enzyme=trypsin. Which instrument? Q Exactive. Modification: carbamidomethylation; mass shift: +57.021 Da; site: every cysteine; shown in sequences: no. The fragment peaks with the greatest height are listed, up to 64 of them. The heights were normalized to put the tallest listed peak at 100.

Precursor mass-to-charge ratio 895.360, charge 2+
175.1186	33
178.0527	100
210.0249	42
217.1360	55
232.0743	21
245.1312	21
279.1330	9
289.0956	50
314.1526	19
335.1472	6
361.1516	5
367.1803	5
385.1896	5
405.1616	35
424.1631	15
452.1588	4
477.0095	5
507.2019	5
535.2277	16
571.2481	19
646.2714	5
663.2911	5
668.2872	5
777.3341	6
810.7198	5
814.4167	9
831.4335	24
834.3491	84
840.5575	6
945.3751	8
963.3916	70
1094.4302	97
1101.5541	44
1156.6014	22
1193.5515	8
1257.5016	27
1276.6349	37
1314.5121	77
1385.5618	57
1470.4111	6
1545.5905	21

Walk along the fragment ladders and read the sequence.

The 2+ precursor ion, m/z 895.360, has neutral mass 1788.705 Da.

For the y series, read from the C-terminus and start from water plus a proton (19.018):
y1 175.1186: +156.1008 = R
y2 335.1472: +160.0286 = C(+57.02)
y4 535.2277: +200.0805 = a mass that would fit A + E
y5 663.2911: +128.0634 = Q
y6 777.3341: +114.0430 = N
y7 834.3491: +57.0150 = G
y8 963.3916: +129.0425 = E
y9 1094.4302: +131.0386 = M
y10 1257.5016: +163.0714 = Y
y11 1314.5121: +57.0105 = G
y12 1385.5618: +71.0497 = A
y13 1545.5905: +160.0287 = C(+57.02)
Last y ion to whole peptide (MH+): 244.12 = a mass that would fit F + P, or L/I + M

The b series goes from the N-terminus, and its starting value is a proton (1.007):
b2 245.1312: +244.1239 = a mass that would fit F + P, or L/I + M
b3 405.1616: +160.0304 = C(+57.02)

What the steps support is (244.1239 Da)CAGYMEGNQ(200.0805 Da)CR; they leave the rest open.

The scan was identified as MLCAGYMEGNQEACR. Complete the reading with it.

ML accounts for the 244.1239 gap (calc. 244.125).
EA accounts for the 200.0805 gap (calc. 200.080).
The peptide's calculated mass is 1788.705 Da.

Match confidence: 0.99
Identified fragments: [(175.1186, "y1"), (217.1360, "a2"), (232.0743, "int(CA)"), (245.1312, "b2"), (289.0956, "int(CAG)"), (335.1472, "y2"), (405.1616, "b3"), (452.1588, "int(CAGY)"), (535.2277, "y4"), (646.2714, "y5-NH3"), (663.2911, "y5"), (777.3341, "y6"), (834.3491, "y7"), (945.3751, "y8-H2O"), (963.3916, "y8"), (1094.4302, "y9"), (1257.5016, "y10"), (1314.5121, "y11"), (1385.5618, "y12"), (1545.5905, "y13")]